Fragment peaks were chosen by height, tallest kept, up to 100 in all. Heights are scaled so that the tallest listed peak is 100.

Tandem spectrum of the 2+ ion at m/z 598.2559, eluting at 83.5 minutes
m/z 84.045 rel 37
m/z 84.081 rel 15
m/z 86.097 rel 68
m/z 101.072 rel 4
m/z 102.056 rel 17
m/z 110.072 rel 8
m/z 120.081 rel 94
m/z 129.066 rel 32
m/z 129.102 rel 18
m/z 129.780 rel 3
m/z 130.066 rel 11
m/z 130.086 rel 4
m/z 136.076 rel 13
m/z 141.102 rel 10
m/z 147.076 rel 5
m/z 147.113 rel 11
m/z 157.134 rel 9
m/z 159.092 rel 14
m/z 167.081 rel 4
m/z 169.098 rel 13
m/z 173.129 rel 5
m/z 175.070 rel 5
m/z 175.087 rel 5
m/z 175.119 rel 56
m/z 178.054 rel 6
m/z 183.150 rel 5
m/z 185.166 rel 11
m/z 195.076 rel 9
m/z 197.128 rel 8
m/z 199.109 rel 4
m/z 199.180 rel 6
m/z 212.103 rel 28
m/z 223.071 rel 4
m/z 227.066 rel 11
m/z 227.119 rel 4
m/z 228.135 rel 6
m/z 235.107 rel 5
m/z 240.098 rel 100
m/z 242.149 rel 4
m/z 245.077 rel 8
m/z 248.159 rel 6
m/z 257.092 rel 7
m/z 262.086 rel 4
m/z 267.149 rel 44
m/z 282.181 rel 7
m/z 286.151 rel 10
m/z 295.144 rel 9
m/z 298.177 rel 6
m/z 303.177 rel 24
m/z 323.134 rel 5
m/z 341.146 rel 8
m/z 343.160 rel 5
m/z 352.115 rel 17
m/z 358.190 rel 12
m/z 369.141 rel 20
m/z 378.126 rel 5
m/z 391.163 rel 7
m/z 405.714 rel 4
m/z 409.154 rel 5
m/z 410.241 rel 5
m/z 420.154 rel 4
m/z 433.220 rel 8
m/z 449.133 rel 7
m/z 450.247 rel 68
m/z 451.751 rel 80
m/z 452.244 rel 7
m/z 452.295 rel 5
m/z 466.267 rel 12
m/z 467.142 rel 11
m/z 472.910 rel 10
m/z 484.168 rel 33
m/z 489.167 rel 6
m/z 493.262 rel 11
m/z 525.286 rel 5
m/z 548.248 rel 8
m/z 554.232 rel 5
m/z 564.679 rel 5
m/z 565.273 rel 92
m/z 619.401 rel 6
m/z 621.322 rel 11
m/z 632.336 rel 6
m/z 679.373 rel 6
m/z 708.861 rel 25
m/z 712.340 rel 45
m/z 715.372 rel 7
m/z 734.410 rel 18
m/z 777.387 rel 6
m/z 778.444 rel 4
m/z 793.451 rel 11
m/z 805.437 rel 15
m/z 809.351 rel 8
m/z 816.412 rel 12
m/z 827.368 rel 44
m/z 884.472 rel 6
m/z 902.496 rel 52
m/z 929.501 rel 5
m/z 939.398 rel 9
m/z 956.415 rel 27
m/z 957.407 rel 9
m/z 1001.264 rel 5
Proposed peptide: [Gln->pyro-Glu]-QQEDFDFQR
Match confidence: firm, 99%
Modifications: cyclisation to pyroglutamate on the N-terminus
Chemical formula: C52H70N14O19
Calculated monoisotopic mass: 1194.4942 Da
Precursor error: +2.6 ppm
Matched intensity: 49%
Bond coverage: 7 of 8
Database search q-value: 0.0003
Protein: Enhancer of mRNA-decapping protein 3 (EDC3, P39998)
Residues: 101-109
Measured neutral mass: 1194.497 Da
Assignments: {"175.119": "y1", "303.177": "y2", "450.247": "y3", "565.273": "y4", "712.340": "y5", "827.368": "y6", "956.415": "y7", "240.098": "b2", "369.141": "b3", "484.168": "b4", "286.151": "y2-NH3", "433.220": "y3-NH3", "548.248": "y4-NH3", "809.351": "y6-H2O", "223.071": "b2-NH3", "352.115": "b3-NH3", "467.142": "b4-NH3", "84.045": "a1", "212.103": "a2", "341.146": "a3", "227.066": "int. ED-H2O", "245.077": "int. ED", "391.163": "int. DFQ", "101.072": "Imm-Q", "102.056": "Imm-E", "120.081": "Imm-F"}

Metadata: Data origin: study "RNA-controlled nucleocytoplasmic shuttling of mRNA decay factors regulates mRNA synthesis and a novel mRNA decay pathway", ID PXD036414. Source organism: Saccharomyces cerevisiae. enzyme=trypsin. Fragment spectra were generated by HCD and measured on Q Exactive.